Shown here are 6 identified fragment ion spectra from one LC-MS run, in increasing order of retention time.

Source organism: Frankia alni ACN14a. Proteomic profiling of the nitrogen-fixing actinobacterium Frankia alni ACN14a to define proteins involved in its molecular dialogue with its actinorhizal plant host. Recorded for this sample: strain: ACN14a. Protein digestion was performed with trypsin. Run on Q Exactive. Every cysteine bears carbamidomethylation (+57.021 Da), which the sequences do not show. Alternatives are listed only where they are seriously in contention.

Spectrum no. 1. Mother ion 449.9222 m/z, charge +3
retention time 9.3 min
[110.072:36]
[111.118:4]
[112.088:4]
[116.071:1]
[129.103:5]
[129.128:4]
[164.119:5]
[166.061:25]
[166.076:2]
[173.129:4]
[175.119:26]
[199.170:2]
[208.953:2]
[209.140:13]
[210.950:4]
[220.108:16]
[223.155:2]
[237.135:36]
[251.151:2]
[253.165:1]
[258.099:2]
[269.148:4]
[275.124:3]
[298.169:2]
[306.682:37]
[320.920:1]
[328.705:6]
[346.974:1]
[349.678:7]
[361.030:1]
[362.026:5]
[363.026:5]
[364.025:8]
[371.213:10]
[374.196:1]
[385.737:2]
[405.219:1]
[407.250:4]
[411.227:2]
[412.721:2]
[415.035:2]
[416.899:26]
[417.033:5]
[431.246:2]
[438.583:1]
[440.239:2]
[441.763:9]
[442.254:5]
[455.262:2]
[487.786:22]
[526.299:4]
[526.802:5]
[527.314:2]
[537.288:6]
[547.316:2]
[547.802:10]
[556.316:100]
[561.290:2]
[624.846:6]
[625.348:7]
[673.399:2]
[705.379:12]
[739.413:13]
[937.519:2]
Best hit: VHHLRPAPGAHR
Conf.: 99%
Chemical formula: C59H94N24O13
Interpreted peaks:
m/z 175.119: y1
m/z 440.239: y4
m/z 537.288: y5
m/z 269.148: y5^2+
m/z 705.379: y7
m/z 431.246: y8^2+
m/z 487.786: y9^2+
m/z 556.316: y10^2+
m/z 371.213: y10^3+
m/z 624.846: y11^2+
m/z 416.899: y11^3+
m/z 237.135: b2
m/z 374.196: b3
m/z 547.802: y10-17^2+
m/z 209.140: a2
m/z 223.155: int(HL-28)
m/z 251.151: int(HL)
m/z 275.124: int(HH)
m/z 407.250: int(HLR)
m/z 110.072: immonium H
m/z 112.088: immonium R-17
m/z 625.348: y11^2+ isotope

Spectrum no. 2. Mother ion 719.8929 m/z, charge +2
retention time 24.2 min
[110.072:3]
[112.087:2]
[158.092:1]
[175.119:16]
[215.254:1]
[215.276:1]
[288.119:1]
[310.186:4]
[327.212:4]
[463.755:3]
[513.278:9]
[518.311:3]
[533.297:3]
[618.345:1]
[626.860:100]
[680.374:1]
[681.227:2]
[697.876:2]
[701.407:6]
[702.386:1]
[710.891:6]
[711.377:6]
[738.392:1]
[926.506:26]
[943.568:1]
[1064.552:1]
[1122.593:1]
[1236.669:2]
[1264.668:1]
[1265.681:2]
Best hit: ADIGRPGAPAGTSLR
Conf.: 90%
Chemical formula: C60H103N21O20
Interpreted peaks:
m/z 175.119: y1
m/z 926.506: y10
m/z 463.755: y10^2+
m/z 626.860: y13^2+
m/z 513.278: b5
m/z 738.392: b8
m/z 1064.552: b12
m/z 1264.668: b14
m/z 158.092: y1-17
m/z 1122.593: y12-17
m/z 618.345: y13-17^2+
m/z 1236.669: a14
m/z 710.891: precursor-18^2+
m/z 711.377: precursor-17^2+
m/z 327.212: int(IGR)
m/z 112.087: immonium R-17

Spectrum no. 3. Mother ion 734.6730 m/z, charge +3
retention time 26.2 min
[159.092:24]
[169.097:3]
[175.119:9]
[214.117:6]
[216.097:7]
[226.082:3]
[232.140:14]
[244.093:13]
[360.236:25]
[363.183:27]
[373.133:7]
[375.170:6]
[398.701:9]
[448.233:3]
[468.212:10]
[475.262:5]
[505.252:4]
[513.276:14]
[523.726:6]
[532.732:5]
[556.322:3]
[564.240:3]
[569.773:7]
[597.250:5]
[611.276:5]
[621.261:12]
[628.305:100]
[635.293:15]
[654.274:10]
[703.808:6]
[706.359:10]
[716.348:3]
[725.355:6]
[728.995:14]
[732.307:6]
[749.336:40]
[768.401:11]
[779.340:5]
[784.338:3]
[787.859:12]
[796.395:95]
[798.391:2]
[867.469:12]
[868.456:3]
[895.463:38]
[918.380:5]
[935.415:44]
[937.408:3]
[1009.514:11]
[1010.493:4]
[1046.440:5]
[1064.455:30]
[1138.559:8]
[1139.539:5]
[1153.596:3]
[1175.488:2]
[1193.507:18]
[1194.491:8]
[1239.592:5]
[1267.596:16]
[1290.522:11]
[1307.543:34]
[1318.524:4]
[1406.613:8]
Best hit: RLAGDDPAVNEEWNCDKGR
Conf.: 99%
Chemical formula: C90H140N30O33S
Interpreted peaks:
m/z 175.119: y1
m/z 232.140: y2
m/z 360.236: y3
m/z 475.262: y4
m/z 635.293: y5
m/z 749.336: y6
m/z 375.170: y6^2+
m/z 935.415: y7
m/z 468.212: y7^2+
m/z 1064.455: y8
m/z 532.732: y8^2+
m/z 1193.507: y9
m/z 597.250: y9^2+
m/z 1307.543: y10
m/z 654.274: y10^2+
m/z 1406.613: y11
m/z 703.808: y11^2+
m/z 787.859: y13^2+
m/z 621.261: y16^3+
m/z 513.276: b5
m/z 628.305: b6
m/z 725.355: b7
m/z 363.183: b7^2+
m/z 796.395: b8
m/z 398.701: b8^2+
m/z 895.463: b9
m/z 448.233: b9^2+
m/z 1009.514: b10
m/z 505.252: b10^2+
m/z 1138.559: b11
m/z 569.773: b11^2+
m/z 1267.596: b12
m/z 732.307: y6-17
m/z 918.380: y7-17
m/z 1046.440: y8-18
m/z 523.726: y8-18^2+
m/z 1175.488: y9-18
m/z 1290.522: y10-17
m/z 779.340: y13-17^2+
m/z 611.276: b6-17
m/z 768.401: a8
m/z 867.469: a9
m/z 1239.592: a12
m/z 728.995: precursor-17^3+
m/z 169.097: int(PA)
m/z 214.117: int(VN)
m/z 216.097: int(NE-28)
m/z 226.082: int(NE-18)
m/z 244.093: int(NE)
m/z 373.133: int(NEE)
m/z 159.092: immonium W

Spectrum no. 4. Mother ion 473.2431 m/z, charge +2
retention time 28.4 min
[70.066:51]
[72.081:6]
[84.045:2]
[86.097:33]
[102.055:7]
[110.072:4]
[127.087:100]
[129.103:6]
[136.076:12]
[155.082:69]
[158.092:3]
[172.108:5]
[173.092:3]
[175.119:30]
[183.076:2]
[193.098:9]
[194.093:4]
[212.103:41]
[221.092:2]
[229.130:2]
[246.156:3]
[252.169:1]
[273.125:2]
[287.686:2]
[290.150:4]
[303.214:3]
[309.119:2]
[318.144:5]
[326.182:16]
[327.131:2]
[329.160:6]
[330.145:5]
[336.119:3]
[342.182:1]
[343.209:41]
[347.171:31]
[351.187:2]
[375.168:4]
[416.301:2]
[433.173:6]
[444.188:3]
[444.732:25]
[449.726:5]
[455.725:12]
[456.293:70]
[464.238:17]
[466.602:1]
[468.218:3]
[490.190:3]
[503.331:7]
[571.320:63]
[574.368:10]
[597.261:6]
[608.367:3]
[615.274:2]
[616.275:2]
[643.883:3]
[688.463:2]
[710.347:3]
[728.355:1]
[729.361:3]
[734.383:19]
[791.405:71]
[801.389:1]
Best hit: GPGYDLPAR
Conf.: 99%
Chemical formula: C42H64N12O13
Interpreted peaks:
m/z 175.119: y1
m/z 246.156: y2
m/z 343.209: y3
m/z 456.293: y4
m/z 571.320: y5
m/z 734.383: y6
m/z 791.405: y7
m/z 444.732: y8^2+
m/z 155.082: b2
m/z 212.103: b3
m/z 375.168: b4
m/z 490.190: b5
m/z 158.092: y1-17
m/z 229.130: y2-17
m/z 326.182: y3-17
m/z 194.093: b3-18
m/z 127.087: a2
m/z 347.171: a4
m/z 464.238: precursor-18^2+
m/z 193.098: int(GY-28)
m/z 221.092: int(GY)
m/z 318.144: int(PGY)
m/z 336.119: int(GYD)
m/z 433.173: int(PGYD)
m/z 70.066: immonium P
m/z 86.097: immonium L/I
m/z 136.076: immonium Y
Another precursor seems to contribute: EAEREILASIKR [z=3] - y2 303.214, y3 416.301, y4 503.331, y5 574.368, b5 615.274, b6 728.355

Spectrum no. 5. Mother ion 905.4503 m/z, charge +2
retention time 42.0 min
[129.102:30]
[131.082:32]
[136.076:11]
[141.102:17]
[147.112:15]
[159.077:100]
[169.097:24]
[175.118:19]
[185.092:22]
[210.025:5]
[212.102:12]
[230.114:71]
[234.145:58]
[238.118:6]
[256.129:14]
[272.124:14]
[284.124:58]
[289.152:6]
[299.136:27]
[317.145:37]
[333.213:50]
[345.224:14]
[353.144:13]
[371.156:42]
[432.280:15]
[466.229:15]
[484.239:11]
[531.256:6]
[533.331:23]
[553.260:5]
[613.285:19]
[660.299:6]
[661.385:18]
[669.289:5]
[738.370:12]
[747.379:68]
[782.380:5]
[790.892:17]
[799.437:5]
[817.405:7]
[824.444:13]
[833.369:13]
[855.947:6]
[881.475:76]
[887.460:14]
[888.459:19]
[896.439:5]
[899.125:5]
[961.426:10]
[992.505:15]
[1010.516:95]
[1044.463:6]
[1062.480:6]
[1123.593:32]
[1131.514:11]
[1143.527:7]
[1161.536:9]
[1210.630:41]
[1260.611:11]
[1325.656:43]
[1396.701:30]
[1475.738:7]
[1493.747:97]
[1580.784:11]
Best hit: SAASPADSIEGYQTVVSK
Conf.: 99%
Chemical formula: C77H124N20O30
Interpreted peaks:
m/z 147.112: y1
m/z 234.145: y2
m/z 333.213: y3
m/z 432.280: y4
m/z 533.331: y5
m/z 661.385: y6
m/z 824.444: y7
m/z 881.475: y8
m/z 1010.516: y9
m/z 1123.593: y10
m/z 1210.630: y11
m/z 1325.656: y12
m/z 1396.701: y13
m/z 1493.747: y14
m/z 747.379: y14^2+
m/z 1580.784: y15
m/z 790.892: y15^2+
m/z 159.077: b2
m/z 230.114: b3
m/z 317.145: b4
m/z 129.102: y1-18
m/z 992.505: y9-18
m/z 1475.738: y14-18
m/z 738.370: y14-18^2+
m/z 817.405: y16-18^2+
m/z 212.102: b3-18
m/z 299.136: b4-18
m/z 669.289: b8-18
m/z 131.082: a2
m/z 289.152: a4
m/z 896.439: precursor-18^2+
m/z 141.102: int(PA-28)
m/z 169.097: int(PA)
m/z 185.092: int(SP)
m/z 238.118: int(ASP-18)
m/z 256.129: int(ASP)
m/z 284.124: int(PAD)
m/z 371.156: int(SPAD)
m/z 484.239: int(PADSI)
m/z 613.285: int(PADSIE)
m/z 136.076: immonium Y

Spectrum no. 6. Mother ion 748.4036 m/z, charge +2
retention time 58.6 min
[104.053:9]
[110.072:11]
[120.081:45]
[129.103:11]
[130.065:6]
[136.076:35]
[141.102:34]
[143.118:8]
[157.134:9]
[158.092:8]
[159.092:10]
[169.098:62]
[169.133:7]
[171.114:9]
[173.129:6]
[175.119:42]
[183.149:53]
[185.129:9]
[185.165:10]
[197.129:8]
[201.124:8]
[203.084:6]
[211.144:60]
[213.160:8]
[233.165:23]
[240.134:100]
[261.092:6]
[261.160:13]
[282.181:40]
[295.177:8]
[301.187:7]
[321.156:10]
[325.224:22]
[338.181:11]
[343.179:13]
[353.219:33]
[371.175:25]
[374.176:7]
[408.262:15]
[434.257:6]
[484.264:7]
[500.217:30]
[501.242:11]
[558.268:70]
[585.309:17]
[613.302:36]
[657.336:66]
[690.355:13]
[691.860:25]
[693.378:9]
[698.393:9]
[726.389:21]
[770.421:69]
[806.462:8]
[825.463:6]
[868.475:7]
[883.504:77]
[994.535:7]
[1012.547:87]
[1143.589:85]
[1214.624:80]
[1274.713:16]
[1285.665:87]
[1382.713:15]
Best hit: LPAAMELLVGYYR
Conf.: 99%
Chemical formula: C70H110N16O18S
Interpreted peaks:
m/z 175.119: y1
m/z 338.181: y2
m/z 501.242: y3
m/z 558.268: y4
m/z 657.336: y5
m/z 770.421: y6
m/z 883.504: y7
m/z 1012.547: y8
m/z 1143.589: y9
m/z 1214.624: y10
m/z 1285.665: y11
m/z 1382.713: y12
m/z 691.860: y12^2+
m/z 211.144: b2
m/z 282.181: b3
m/z 353.219: b4
m/z 484.264: b5
m/z 613.302: b6
m/z 726.389: b7
m/z 158.092: y1-17
m/z 321.156: y2-17
m/z 994.535: y8-18
m/z 183.149: a2
m/z 325.224: a4
m/z 585.309: a6
m/z 698.393: a7
m/z 141.102: int(PA-28)
m/z 169.098: int(PA)
m/z 185.165: int(LV-28)
m/z 203.084: int(AM)
m/z 213.160: int(LV)
m/z 240.134: int(PAA)
m/z 261.092: int(ME)
m/z 371.175: int(PAAM)
m/z 374.176: int(MEL)
m/z 500.217: int(PAAME)
m/z 104.053: immonium M
m/z 136.076: immonium Y